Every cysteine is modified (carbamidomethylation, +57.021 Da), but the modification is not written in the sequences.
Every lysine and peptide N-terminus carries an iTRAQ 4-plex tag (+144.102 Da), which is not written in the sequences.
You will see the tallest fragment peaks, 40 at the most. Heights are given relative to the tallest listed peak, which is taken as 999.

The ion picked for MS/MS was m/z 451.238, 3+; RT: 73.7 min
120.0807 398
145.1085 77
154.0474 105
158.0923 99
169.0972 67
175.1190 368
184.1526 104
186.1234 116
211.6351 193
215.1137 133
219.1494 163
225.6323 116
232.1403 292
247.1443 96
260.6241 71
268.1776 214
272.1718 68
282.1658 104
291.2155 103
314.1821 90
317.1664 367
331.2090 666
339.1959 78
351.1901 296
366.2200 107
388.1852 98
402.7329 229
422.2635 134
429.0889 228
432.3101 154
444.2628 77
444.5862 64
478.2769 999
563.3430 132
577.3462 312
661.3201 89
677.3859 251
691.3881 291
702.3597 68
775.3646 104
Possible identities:
  HS[+79.9663]VINVFVGR 0.99
PTMs: phosphorylation on S2
Chemical formula: C55[13C]3H95N17[15N]O17P
Calculated monoisotopic mass: 1350.6931 Da
Intensity explained: 68%
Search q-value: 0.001
Source protein: NHS-like protein 1 (NHSL1, Q5SYE7)
Protein positions: 638-647
Protein's organism: Homo sapiens
Precursor neutral mass: 1350.692 Da
Peak annotations:
175.12  y(1)
232.14  y(2)
331.21  y(3)
478.28  y(4)
577.35  y(5)
691.39  y(6)
282.17  b(1)
661.32  b(4)
775.36  b(5)
388.19  b(5)(2+)
158.09  y(1)-17
215.11  y(2)-17
314.18  y(3)-17
351.19  b(2)-98
225.63  b(3)-98(2+)
563.34  b(4)-98
677.39  b(5)-98
339.20  b(5)-98(2+)
219.15  int. VF-28
247.14  int. VF
120.08  Imm-F
145.11  intact tag

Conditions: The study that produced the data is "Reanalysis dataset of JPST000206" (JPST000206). The material is from Homo sapiens. Experimental condition: strain: HCT116; material: cells; extract: IMAC phosphopeptide enrichment; itraq mix: metastatic clone (116, 117) and non-metastatic parent clone (114, 115). The proteins were cleaved with trypsin. Instrument | LTQ Orbitrap Velos.